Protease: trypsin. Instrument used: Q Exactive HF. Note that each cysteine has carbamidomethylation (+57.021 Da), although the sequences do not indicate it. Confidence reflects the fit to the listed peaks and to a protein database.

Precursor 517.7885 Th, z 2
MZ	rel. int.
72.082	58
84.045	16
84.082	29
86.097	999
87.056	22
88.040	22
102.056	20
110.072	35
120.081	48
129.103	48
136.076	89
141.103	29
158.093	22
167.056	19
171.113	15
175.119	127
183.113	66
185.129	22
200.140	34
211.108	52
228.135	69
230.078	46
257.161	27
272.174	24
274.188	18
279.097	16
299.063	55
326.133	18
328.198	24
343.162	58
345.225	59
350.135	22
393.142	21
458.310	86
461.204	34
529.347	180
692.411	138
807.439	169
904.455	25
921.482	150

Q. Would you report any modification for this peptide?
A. No, there is none to report.

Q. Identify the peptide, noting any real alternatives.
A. INDYALAVR
Confidence: 99%

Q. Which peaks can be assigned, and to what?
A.
m/z 72.082: immonium V
m/z 86.097: immonium L/I
m/z 87.056: immonium N
m/z 88.040: immonium D
m/z 136.076: immonium Y
m/z 158.093: y1-NH3
m/z 171.113: int(AV)
m/z 175.119: y1
m/z 185.129: int(AL)
m/z 200.140: a2
m/z 211.108: b2-NH3
m/z 228.135: b2
m/z 230.078: int(ND)
m/z 257.161: y2-NH3
m/z 274.188: y2
m/z 279.097: int(DY)
m/z 326.133: b3-NH3
m/z 328.198: y3-NH3
m/z 343.162: b3
m/z 345.225: y3
m/z 350.135: int(DYA)
m/z 393.142: int(NDY)
m/z 458.310: y4
m/z 529.347: y5
m/z 692.411: y6
m/z 807.439: y7
m/z 904.455: y8-NH3
m/z 921.482: y8

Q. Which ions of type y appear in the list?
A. y1, y2, y3, y4, y5, y6, y7 and y8.